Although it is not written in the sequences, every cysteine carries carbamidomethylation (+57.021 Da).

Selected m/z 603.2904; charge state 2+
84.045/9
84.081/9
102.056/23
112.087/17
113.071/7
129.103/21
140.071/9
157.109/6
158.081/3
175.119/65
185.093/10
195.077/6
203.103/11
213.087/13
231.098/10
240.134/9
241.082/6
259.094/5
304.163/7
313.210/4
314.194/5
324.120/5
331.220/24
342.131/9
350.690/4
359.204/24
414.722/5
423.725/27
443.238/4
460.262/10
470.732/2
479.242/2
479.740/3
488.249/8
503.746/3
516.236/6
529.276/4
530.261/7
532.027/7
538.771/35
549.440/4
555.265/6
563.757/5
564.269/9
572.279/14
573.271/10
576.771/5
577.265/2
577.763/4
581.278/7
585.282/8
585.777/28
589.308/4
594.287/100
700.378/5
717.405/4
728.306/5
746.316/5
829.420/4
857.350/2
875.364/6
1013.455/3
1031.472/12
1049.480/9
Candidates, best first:
* ETEEKEERR (confidence 99%)
Theoretical neutral mass: 1204.5684 Da; Precursor error: -1.8 ppm; Intensity explained: 72%; Cleavages seen: 8 of 8
Annotation:
84.045  E-18 immonium
84.081  K-17 immonium
102.056  a1
112.087  R-17 immonium
157.109  y1-18
175.119  y1
203.103  a2
213.087  b2-18
231.098  b2
241.082  EE-18 internal
259.094  EE internal
313.210  y2-18
314.194  y2-17
331.220  y2
342.131  b3-18
350.690  y5-17^2
359.204  y5^2
414.722  y6-18^2
423.725  y6^2
443.238  y3-17
460.262  y3
479.242  y7-18^2
488.249  y7^2
516.236  b8^2
530.261  y8-17^2
538.771  y8^2
572.279  y4-17
589.308  y4
594.287  parent-18^2
700.378  y5-17
717.405  y5
728.306  b6-18
746.316  b6
829.420  y6-17
857.350  b7-18
875.364  b7
1013.455  b8-18
1031.472  b8

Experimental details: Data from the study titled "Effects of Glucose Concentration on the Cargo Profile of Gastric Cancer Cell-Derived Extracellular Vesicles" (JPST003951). The origin of the sample is Mus musculus. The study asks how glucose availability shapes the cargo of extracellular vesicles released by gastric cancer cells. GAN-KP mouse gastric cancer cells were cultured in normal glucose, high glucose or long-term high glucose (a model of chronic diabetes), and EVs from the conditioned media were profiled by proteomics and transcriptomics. Sample details: strain: GAN-KP gastric cancer cells; material: extracellular vesicles from conditioned medium. The proteins underwent trypsin digestion. Data were collected on Q Exactive.